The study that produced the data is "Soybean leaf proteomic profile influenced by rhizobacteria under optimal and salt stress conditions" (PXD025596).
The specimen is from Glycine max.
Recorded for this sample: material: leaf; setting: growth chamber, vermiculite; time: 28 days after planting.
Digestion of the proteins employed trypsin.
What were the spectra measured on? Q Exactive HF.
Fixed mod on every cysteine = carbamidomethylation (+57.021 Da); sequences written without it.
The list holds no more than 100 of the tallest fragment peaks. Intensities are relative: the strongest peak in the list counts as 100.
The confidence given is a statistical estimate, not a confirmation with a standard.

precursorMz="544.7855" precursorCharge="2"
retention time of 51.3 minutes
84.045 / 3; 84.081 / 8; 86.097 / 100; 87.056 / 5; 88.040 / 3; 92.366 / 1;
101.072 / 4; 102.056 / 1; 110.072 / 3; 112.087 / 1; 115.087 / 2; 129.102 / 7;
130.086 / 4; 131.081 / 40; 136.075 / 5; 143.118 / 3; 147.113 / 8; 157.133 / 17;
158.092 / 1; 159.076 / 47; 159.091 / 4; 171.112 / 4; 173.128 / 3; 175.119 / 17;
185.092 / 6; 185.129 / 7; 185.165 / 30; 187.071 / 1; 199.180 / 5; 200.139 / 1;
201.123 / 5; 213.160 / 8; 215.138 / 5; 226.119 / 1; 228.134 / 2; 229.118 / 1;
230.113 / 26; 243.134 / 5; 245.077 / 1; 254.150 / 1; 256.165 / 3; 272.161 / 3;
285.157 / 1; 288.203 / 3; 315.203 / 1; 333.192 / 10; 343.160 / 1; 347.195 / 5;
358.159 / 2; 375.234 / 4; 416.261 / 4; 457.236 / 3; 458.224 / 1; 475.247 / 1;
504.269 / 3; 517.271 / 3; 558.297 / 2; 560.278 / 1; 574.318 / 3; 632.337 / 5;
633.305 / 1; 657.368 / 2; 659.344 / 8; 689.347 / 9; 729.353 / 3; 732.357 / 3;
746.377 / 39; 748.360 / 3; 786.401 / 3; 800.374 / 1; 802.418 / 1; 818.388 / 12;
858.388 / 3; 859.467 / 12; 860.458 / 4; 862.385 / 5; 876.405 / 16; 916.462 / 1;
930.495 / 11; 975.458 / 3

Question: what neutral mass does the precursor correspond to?
1087.556 Da, where the mass equals 2 times (m/z − 1.00728).

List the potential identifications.
LVEDQESLR - high

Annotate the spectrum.
86.097  imm. L/I
185.165  a2
175.119  y1
876.405  y7
213.160  b2
632.337  y5
375.234  y3
101.072  imm. Q
288.203  y2
84.045  imm. E-H2O
729.353  y6-H2O
858.388  y7-H2O
88.040  imm. D
102.056  imm. E
458.224  internal-QESL
158.092  y1-NH3
112.087  imm. R-NH3
Another precursor seems to contribute: SAIEDVQAEK, charge 2, m/z 545.27; its peaks: y1 147.113, b2 159.076, b3 272.161, y3 347.195, y4 475.247, y5 574.318, y6 689.347, y7 818.388